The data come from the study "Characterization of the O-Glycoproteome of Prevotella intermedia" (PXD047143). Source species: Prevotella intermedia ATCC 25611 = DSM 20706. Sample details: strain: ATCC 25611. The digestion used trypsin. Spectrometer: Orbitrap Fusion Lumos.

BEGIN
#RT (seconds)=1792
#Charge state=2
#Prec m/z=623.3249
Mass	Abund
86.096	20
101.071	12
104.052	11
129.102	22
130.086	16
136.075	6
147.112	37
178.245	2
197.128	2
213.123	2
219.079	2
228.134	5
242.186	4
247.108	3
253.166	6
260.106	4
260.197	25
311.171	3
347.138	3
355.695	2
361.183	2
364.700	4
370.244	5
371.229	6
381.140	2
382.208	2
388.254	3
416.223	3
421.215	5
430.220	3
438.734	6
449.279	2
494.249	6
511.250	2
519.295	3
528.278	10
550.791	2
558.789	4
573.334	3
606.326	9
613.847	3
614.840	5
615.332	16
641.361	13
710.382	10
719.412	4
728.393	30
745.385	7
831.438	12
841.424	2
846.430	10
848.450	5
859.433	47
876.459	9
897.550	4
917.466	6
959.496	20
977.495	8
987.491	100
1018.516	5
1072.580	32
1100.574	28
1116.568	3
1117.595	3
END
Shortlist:
* LNTATGDVIGER (fairly high)
Formula: C51H88N16O20 | Monoisotopic mass: 1244.6361 Da | Mass error: -0.7 ppm | Bonds covered: 6 of 11 | Order taken from the database: L1-N2, G6-D7, V8-I9, G10-R12
Matched peaks: y3+ 361.183, y5+ 573.334, y7+ 745.385, y8+ 846.430, y9+ 917.466, y10+ 1018.516, b2+ 228.134, b3-H2O+ 311.171, b4-H2O+ 382.208, imm L/I 86.096
Apparently also in the isolation window: LREEISMQIK (2+, m/z 623.84): y1+ 147.112, y2+ 260.197, y3+ 388.254, y4+ 519.295, b4+ 528.278, y5+ 606.326, b5+ 641.361, y6+ 719.412, b6+ 728.393, y7+ 848.450, b7+ 859.433, y8+ 977.495, b8+ 987.491, b9+ 1100.574